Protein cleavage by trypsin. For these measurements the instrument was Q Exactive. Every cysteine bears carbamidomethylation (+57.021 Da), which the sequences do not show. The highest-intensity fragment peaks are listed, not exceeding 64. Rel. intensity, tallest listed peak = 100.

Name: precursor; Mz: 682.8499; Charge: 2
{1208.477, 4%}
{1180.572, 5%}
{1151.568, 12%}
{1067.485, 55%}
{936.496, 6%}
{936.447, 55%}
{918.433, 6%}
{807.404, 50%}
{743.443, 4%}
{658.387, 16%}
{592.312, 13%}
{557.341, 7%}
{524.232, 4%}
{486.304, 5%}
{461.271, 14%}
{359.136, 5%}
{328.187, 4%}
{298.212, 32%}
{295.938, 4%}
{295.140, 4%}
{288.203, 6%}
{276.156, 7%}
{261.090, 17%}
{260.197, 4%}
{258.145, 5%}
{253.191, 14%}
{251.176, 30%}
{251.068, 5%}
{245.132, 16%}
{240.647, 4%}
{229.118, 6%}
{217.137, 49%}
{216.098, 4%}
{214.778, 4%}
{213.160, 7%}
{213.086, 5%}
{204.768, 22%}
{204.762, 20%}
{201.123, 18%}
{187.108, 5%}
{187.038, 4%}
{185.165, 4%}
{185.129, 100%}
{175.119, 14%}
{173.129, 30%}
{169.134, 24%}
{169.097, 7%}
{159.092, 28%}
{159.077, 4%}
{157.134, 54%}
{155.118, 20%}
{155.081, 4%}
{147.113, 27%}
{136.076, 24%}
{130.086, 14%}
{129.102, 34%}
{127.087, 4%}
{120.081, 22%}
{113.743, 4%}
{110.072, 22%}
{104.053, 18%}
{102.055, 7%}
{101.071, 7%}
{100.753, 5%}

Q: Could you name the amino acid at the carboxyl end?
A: Lysine, K.

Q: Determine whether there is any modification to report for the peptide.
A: Negative.

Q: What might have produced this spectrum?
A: LAIMESQMNSLK (confidence 0.99)

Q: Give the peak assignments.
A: [(147.11, "y1"), (260.20, "y2"), (461.27, "y4"), (592.31, "y5"), (807.40, "y7"), (936.45, "y8"), (1067.49, "y9"), (1180.57, "y10"), (185.13, "b2"), (298.21, "b3"), (129.10, "y1-18"), (130.09, "y1-17"), (918.43, "y8-18"), (157.13, "a2"), (173.13, "internal-SL-28"), (201.12, "internal-SL"), (216.10, "internal-SQ"), (217.14, "internal-IM-28"), (245.13, "internal-IM"), (261.09, "internal-ME"), (101.07, "imm. Q"), (102.06, "imm. E"), (104.05, "imm. M")]

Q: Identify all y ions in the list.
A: y1, y2, y4, y5, y7, y8, y9 and y10.